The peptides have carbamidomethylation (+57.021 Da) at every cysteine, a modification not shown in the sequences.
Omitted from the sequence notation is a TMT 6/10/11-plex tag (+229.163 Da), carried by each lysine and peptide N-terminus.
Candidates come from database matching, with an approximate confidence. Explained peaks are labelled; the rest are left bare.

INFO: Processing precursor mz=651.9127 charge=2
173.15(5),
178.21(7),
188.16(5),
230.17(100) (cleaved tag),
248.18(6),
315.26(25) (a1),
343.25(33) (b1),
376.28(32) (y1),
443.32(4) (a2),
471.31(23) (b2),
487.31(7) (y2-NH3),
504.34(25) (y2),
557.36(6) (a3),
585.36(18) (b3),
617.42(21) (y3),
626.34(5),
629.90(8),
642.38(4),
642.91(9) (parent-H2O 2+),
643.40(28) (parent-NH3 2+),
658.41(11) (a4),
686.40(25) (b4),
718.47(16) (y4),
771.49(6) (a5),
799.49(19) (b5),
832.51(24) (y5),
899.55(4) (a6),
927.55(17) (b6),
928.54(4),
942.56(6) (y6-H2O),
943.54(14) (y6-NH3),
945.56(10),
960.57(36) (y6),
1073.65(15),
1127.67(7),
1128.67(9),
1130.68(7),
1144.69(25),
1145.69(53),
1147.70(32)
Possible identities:
* IQNTLQK 99%
Elemental formula: C52[13C]8H105N13[15N]2O16
Precursor mass error: +2.7 ppm
Backbone bonds with an ion: 6 of 6
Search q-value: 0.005
Precursor neutral mass: 1301.811 Da
Order not fixed by the main ion series: none

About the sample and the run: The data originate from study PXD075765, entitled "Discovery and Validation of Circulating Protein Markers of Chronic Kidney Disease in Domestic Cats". The sample under study is from Felis catus. The digest was prepared with trypsin. The mass spectrometer was Orbitrap Fusion Lumos.